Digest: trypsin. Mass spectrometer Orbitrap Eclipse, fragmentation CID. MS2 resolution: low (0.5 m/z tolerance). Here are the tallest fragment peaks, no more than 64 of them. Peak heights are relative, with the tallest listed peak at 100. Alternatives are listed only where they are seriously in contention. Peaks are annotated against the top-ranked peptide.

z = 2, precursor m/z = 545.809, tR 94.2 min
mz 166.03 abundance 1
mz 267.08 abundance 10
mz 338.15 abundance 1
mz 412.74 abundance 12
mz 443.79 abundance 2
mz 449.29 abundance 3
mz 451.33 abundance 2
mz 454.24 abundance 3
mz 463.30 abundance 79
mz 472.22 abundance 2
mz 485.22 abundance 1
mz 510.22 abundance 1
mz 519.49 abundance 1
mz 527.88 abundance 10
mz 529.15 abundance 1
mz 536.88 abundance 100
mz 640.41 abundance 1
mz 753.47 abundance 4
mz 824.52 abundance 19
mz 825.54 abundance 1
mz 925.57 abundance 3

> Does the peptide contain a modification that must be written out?
The answer is yes: a TMTpro tag on the N-terminus.

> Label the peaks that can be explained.
ion	m/z
y_2+ +TF	267.08
y_3+ +A	338.15
y_4+ +L	451.33
b_3+ +(+304.21)-TFS	640.41
b_4+ +L	753.47
b_5+ +A	824.52
b_6+ +T	925.57
precursor-H2O++	536.88
b_5+ isotope	825.54

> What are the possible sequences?
#1 (+304.21)-TFSLATF: very high, 99%